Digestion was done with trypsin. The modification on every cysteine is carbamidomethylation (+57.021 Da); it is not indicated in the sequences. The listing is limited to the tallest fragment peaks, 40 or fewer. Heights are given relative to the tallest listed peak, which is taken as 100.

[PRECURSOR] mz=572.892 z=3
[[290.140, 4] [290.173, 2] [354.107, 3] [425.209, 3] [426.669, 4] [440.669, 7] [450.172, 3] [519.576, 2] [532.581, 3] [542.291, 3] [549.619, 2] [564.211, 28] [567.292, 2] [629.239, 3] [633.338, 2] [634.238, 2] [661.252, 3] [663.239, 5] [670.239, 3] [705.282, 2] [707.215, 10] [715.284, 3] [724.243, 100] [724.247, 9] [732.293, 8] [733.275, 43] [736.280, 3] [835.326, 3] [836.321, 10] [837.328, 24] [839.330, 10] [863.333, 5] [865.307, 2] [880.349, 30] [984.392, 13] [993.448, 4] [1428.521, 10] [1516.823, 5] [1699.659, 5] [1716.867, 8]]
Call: N(+0.98)KECEAFICNCDR (confidence 80%)
Precursor neutral mass: 1715.654 Da
Matched peaks:
mz,ion
290.140,y2
354.107,y5-17^2
440.669,b7^2
450.172,y3
564.211,y4
705.282,a6
707.215,y5-17
715.284,b6-18
724.247,y5
733.275,b6
837.328,y6
863.333,b7-17
880.349,b7
984.392,y7
993.448,b8